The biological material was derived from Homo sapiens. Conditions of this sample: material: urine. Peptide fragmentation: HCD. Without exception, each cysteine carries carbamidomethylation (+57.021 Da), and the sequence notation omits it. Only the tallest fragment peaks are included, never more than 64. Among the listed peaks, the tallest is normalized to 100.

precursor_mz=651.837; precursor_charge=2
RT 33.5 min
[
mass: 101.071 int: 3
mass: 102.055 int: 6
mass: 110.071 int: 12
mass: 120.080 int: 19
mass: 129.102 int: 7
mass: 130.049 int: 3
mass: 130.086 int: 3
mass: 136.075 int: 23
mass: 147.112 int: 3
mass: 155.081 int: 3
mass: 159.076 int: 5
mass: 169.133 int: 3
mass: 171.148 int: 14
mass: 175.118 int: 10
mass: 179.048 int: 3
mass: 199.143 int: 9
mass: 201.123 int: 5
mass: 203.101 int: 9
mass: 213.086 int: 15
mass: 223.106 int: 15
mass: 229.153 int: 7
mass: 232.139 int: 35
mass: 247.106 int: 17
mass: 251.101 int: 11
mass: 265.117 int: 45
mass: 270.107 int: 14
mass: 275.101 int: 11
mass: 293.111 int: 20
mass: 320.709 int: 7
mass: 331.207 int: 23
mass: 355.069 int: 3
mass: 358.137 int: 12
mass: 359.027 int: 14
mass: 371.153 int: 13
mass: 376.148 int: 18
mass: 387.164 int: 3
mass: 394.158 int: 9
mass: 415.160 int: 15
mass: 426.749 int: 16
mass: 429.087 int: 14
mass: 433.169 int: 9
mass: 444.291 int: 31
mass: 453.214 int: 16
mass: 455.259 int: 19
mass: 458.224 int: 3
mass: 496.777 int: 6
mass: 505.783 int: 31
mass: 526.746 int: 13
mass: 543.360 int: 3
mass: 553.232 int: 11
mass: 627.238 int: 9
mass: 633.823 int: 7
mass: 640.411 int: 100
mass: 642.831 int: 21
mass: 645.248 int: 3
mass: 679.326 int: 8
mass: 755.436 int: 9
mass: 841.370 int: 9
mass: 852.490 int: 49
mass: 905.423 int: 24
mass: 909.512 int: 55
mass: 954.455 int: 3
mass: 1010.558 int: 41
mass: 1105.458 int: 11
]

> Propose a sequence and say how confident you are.
1) EYTGPDPVLVGR, 0.99

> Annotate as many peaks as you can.
102.055	a1
136.075	immonium Y
155.081	GP internal
159.076	TG internal
175.118	y1
213.086	PD internal
232.139	y2
265.117	a2
270.107	GPD internal
275.101	b2-H2O
293.111	b2
320.709	y6^2
331.207	y3
371.153	TGPD internal
376.148	b3-H2O
394.158	b3
426.749	y8^2
433.169	b4-H2O
444.291	y4
455.259	y9^2
496.777	y10-H2O^2
505.783	y10^2
543.360	y5
640.411	y6
642.831	precursor-H2O^2
645.248	b6-H2O
755.436	y7
841.370	b8-H2O
852.490	y8
909.512	y9
954.455	b9-H2O
1010.558	y10

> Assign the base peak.
m/z 640.411 is assigned as y6, that is, the last 6 residues (PVLVGR), charge 1+.

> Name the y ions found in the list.
y1, y2, y3, y4, y5, y6, y7, y8, y9 and y10.

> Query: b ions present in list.
b2 and b3.

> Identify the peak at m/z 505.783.
m/z 505.783 = y10^2; the last 10 residues (TGPDPVLVGR), charge 2+.